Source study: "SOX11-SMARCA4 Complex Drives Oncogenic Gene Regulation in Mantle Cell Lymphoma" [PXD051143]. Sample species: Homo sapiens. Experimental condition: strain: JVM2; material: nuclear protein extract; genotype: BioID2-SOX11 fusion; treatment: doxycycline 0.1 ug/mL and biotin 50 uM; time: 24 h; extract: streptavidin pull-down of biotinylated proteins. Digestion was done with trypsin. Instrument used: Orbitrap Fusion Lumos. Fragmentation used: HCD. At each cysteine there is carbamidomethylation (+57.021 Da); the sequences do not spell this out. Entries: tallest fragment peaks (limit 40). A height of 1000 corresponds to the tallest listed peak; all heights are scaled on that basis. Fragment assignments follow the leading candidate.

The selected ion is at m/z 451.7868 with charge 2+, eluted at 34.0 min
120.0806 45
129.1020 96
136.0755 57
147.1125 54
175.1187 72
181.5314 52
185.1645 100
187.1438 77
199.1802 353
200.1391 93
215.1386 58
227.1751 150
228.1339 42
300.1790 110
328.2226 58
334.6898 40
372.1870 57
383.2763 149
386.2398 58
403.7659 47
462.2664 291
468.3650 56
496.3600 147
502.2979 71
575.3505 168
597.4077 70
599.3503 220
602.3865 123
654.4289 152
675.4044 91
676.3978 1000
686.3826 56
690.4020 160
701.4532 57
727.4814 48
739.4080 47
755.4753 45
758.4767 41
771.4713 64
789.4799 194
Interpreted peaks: y1+ 175.1187; y4+ 462.2664; y5+ 575.3505; y6+ 676.3978; y7+ 789.4799; b2+ 227.1751; b3+ 328.2226; y7-H2O+ 771.4713; y7-H2O++ 386.2398; a2+ 199.1802; int LT-CO 187.1438; int LT 215.1386
First choice: LLTLVSTR
Match confidence: moderate, 80%
Close rivals: ILTITVSR - very weak, 5%
More than one sequence is compatible with the scan.